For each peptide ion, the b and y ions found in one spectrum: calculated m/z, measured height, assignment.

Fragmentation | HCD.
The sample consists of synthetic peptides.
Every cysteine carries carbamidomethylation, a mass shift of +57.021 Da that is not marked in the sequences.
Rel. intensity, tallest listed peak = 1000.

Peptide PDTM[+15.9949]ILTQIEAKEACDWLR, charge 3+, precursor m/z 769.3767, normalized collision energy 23
	213.087/667 b2
	474.282/333 y3
	574.254/333 b5
	574.779/333 y9++
	687.338/667 b6
	743.877/333 b13++
	749.340/333 y5
	810.396/1000 y13++
	820.377/333 y6
	866.938/1000 y14++
	923.480/1000 y15++
	949.420/667 y7
	1047.522/1000 y17++
	1105.035/333 y18++

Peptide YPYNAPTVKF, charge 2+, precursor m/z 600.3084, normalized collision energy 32
	166.086/220 y1
	261.123/680 b2
	294.181/1000 y2
	393.250/120 y3
	424.187/110 b3
	470.250/20 y8++
	494.297/40 y4
	517.769/20 b9++
	518.777/930 y9++
	538.230/160 b4
	591.350/710 y5
	609.267/490 b5
	662.387/300 y6
	706.320/20 b6
	776.430/520 y7
	807.367/210 b7
	906.436/170 b8
	939.493/620 y8
	1034.531/20 b9
	1036.546/260 y9

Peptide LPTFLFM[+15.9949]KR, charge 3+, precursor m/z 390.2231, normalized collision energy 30
	175.119/438 y1
	211.144/94 b2
	225.628/10 y3++
	299.163/115 y4++
	303.214/292 y2
	312.192/21 b3
	355.705/354 y5++
	429.239/583 y6++
	450.249/385 y3
	459.260/240 b4
	479.763/792 y7++
	528.289/615 y8++
	597.318/1000 y4
	710.402/917 y5
	857.470/573 y6
	958.518/354 y7

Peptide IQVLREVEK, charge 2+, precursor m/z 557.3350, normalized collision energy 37
	147.113/360 y1
	242.150/620 b2
	276.155/130 y2
	341.218/100 b3
	370.227/30 b6++
	375.224/50 y3
	436.764/40 y7++
	500.793/220 y8++
	504.266/40 y4
	610.404/60 b5
	660.367/100 y5
	739.446/190 b6
	773.452/350 y6
	838.515/130 b7
	872.520/1000 y7
	967.557/200 b8
	1000.579/320 y8

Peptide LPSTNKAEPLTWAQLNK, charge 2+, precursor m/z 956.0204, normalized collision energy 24
	261.156/333 y2
	374.240/167 y3
	502.298/167 y4
	573.336/333 y5
	641.362/500 b6
	712.399/167 b7
	759.415/167 y6
	769.404/333 b14++
	807.436/333 y14++
	825.946/333 b15++
	841.441/1000 b8
	850.952/667 y15++
	860.462/167 y7
	882.968/333 b16++
	899.478/667 y16++
	938.494/333 b9
	1070.599/1000 y9
	1199.642/333 y10
	1270.679/500 y11
	1338.705/167 b12
	1409.742/167 b13
	1537.801/167 b14
	1650.885/167 b15

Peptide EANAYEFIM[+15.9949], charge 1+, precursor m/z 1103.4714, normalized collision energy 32
	166.053/1000 y1
	201.087/70 b2
	279.137/720 y2
	315.130/530 b3
	386.167/510 b4
	426.206/280 y3
	549.230/220 b5
	555.248/50 y4
	678.273/290 b6
	718.312/40 y5
	825.341/180 b7

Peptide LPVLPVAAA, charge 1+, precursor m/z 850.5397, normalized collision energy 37
	161.092/30 y2
	211.144/650 b2
	232.129/70 y3
	310.213/1000 b3
	331.198/20 y4
	423.297/200 b4
	428.250/210 y5
	520.349/40 b5
	541.334/30 y6
	619.418/20 b6